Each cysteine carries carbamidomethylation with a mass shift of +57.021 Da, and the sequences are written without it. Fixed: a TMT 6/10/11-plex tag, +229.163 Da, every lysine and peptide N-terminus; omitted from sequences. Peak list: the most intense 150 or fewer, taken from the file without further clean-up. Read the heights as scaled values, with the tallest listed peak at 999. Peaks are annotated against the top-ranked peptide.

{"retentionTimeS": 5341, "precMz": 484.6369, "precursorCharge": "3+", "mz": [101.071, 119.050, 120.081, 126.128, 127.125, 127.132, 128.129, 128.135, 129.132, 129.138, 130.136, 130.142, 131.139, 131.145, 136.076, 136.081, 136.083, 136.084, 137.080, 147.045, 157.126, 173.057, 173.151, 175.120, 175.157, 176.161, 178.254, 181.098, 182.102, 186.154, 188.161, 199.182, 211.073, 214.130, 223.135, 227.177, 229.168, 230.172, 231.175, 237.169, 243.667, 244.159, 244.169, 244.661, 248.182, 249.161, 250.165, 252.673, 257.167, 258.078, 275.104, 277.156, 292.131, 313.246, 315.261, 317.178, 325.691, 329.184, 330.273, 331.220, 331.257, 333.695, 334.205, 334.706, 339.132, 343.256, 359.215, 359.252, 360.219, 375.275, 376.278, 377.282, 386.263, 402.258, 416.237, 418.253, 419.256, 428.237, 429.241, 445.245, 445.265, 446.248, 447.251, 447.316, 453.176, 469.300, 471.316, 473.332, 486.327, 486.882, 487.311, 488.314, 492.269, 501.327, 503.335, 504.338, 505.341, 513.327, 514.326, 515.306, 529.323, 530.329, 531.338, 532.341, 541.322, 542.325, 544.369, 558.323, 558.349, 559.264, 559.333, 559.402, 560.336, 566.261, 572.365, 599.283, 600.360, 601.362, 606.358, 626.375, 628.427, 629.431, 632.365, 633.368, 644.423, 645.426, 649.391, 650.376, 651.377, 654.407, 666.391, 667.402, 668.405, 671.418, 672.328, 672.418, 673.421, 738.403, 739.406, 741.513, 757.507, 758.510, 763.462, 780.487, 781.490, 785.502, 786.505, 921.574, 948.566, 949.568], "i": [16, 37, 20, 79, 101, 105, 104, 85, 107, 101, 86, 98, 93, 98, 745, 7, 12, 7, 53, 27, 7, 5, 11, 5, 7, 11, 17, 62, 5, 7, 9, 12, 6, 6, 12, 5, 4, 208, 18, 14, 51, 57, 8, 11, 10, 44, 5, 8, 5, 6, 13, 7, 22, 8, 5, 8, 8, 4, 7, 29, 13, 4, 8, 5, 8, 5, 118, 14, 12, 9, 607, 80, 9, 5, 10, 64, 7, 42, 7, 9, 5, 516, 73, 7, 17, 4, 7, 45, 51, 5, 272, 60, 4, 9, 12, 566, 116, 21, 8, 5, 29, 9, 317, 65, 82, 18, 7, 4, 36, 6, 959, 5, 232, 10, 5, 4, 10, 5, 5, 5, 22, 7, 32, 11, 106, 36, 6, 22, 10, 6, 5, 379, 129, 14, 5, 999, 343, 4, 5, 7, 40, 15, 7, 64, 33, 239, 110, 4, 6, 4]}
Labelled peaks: 376.278 [y1 +K]; 504.338 [y2 +Q]; 252.673 [y2++]; 667.402 [y3 +Y]; 334.205 [y3++]; 780.487 [y4 +L]; 359.215 [b1 +E]; 446.248 [b2 +S]; 559.333 [b3 +I]; 672.418 [b4 +L]; 785.502 [b5 +L]; 948.566 [b6 +Y]; 359.252 [y1-NH3]; 486.327 [y2-H2O]; 487.311 [y2-NH3]; 244.159 [y2-NH3++]; 649.391 [y3-H2O]; 650.376 [y3-NH3]; 325.691 [y3-NH3++]; 763.462 [y4-NH3]; 428.237 [b2-H2O]; 541.322 [b3-H2O]; 654.407 [b4-H2O]; 331.220 [a1]; 418.253 [a2]; 531.338 [a3]; 644.423 [a4]; 757.507 [a5]; 199.182 [int. IL-CO]; 227.177 [int. IL]; 249.161 [int. LY-CO]; 277.156 [int. LY]; 292.131 [int. YQ]; 101.071 [Imm-Q]; 136.076 [Imm-Y]; 230.172 [intact tag]; 126.128 [reporter]; 127.125 [reporter]; 127.132 [reporter]; 128.129 [reporter]; 128.135 [reporter]; 129.132 [reporter]; 129.138 [reporter]; 130.136 [reporter]; 130.142 [reporter]; 131.139 [reporter]; 131.145 [reporter]; 231.175 [intact tag isotope]; 244.661 [y2-NH3++ isotope]; 250.165 [int. LY-CO isotope]; 334.706 [y3++ isotope]; 360.219 [b1 isotope]; 377.282 [y1 isotope]; 419.256 [a2 isotope]; 429.241 [b2-H2O isotope]; 447.251 [b2 isotope]; 488.314 [y2-NH3 isotope]; 505.341 [y2 isotope]; 532.341 [a3 isotope]; 542.325 [b3-H2O isotope]; 560.336 [b3 isotope]; 645.426 [a4 isotope]; 651.377 [y3-NH3 isotope]; 668.405 [y3 isotope]; 673.421 [b4 isotope]; 758.510 [a5 isotope]; 781.490 [y4 isotope]; 786.505 [b5 isotope]; 949.568 [b6 isotope]
Candidate: ESILLYQK
Estimated confidence: almost certain
Runners-up: none
Modified residues: only the fixed ones
Backbone bonds with an ion: 7 of 7
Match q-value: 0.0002
Source protein: Rubrerythrin (Dhaf_2304, B8FTA1)
Organism: Desulfitobacterium hafniense

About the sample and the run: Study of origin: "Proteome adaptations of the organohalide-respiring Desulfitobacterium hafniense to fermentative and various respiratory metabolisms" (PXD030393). The sample was taken from Desulfitobacterium hafniense DCB-2. Conditions of this sample: strain: DCB-2; material: cells; extract: OFF-Gel peptide fraction; fraction: 07. Proteins were cut into peptides with trypsin. Acquisition: HCD on Orbitrap Fusion Lumos.